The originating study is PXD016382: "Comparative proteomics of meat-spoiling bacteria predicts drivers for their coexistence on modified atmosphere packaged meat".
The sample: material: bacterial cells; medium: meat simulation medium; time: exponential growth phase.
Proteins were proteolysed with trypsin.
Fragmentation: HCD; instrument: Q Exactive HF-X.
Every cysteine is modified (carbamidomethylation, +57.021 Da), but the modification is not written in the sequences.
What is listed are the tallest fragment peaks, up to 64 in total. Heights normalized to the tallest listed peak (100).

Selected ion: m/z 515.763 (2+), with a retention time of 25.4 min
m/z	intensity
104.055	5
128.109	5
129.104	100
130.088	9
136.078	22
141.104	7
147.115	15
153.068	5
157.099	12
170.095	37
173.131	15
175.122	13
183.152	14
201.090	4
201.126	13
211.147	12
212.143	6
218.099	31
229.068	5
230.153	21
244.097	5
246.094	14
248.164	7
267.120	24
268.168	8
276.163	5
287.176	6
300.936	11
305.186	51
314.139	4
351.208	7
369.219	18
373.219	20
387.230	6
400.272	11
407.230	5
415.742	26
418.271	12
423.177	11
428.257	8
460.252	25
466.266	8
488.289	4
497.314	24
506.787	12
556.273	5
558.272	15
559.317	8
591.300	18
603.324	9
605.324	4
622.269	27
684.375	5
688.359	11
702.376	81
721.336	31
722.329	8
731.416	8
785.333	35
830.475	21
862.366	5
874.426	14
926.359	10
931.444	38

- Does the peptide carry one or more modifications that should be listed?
  No, nothing to report.

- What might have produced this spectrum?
  VGGEEVSPEK - 0.99

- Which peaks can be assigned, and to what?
  129.104 a2, 931.444 y9, 147.115 y1, 874.426 y8, 157.099 b2, 688.359 y6, 130.088 y1-NH3, 559.317 y5